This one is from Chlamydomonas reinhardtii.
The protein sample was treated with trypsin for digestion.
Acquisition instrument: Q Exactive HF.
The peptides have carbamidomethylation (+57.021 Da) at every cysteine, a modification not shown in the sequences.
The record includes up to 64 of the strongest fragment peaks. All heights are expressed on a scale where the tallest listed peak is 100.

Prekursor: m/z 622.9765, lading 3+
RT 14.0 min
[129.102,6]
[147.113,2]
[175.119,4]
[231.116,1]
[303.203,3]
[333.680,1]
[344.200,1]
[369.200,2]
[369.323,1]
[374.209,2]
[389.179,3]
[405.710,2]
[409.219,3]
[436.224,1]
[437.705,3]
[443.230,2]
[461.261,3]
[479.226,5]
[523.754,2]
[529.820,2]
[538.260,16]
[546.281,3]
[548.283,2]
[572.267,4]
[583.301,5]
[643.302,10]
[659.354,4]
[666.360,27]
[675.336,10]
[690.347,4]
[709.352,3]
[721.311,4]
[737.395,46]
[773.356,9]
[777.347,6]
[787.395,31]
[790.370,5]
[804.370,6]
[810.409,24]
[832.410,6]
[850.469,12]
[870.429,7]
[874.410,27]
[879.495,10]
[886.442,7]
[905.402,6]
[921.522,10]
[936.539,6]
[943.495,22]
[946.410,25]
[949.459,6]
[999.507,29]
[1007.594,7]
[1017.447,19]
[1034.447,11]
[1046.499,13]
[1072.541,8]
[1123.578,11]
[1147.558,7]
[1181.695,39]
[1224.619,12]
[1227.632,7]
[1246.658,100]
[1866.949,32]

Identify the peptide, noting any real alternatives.
  KGAADEATSDALAKEYAR, 99%

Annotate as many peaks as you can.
{"y6": 737.395, "y5": 666.360, "b10": 946.410, "b11": 1017.447, "y4": 538.260, "y11": 1224.619, "y7": 850.469, "y10": 1123.578, "b7": 643.302, "y8": 921.522, "y1": 175.119, "b6": 572.267, "y3": 409.219, "y8^2+": 461.261, "y6^2+": 369.200, "b5": 443.230, "y5^2+": 333.680}

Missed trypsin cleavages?
n = 2; after K1 and K14.

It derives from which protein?
Uncharacterized protein (CHLRE_13g581600v5, A8HTX7), residues 219 to 236.

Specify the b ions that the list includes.
b5, b6, b7, b10 and b11.

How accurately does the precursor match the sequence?
Expected m/z 622.9779; deviation -2.3 ppm.